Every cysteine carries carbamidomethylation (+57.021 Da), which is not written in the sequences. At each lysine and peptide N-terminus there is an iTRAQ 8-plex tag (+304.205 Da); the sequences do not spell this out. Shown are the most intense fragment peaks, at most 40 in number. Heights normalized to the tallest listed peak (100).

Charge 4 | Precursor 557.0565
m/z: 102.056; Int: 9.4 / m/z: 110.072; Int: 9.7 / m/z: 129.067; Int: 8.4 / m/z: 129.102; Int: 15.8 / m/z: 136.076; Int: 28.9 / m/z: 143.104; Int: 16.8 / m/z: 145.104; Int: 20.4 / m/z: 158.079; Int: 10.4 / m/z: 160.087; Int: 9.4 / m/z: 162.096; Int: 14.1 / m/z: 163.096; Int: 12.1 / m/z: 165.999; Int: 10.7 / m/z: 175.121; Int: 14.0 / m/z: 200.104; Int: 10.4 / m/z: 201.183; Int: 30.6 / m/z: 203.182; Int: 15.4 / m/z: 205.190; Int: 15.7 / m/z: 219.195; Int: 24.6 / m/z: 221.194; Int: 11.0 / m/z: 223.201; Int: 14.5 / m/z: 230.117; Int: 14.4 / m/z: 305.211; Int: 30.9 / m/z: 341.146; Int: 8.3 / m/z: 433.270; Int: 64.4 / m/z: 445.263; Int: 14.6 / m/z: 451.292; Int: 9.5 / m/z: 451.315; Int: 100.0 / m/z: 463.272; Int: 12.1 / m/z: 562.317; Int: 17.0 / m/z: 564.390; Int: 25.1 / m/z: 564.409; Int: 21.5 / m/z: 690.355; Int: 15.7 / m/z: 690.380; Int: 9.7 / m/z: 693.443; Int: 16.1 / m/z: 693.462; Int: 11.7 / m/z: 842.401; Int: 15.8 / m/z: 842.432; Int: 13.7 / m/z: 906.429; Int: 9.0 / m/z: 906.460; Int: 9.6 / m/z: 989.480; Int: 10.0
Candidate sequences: {"QEQSETQAQVVELK": "high, 99%"}
Modified residues: only the fixed ones
Molecular formula: C81[13C]14H161N25[15N]2O33
Precursor error: -8.6 ppm
Intensity explained: 35%
Bonds covered: 7 of 13
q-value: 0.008
From protein: Nuclear mitotic apparatus protein 1 N-terminal hook domain-containing protein (NUMA1, A0ABI8A9V2)
Residues: 663-676
Explained peaks: 102.056 (imm(E)), 433.270 (b1), 451.315 (y1), 562.317 (b2), 564.409 (y2), 690.380 (b3), 693.443 (y3), 906.460 (b5), 989.480 (b6-18)

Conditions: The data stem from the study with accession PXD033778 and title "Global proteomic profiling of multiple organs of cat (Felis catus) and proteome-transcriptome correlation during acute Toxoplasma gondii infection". Sample origin: Felis catus. Recorded for this sample: time: 7 days post-infection. Proteins were digested with trypsin. Instrument of acquisition: TripleTOF 5600.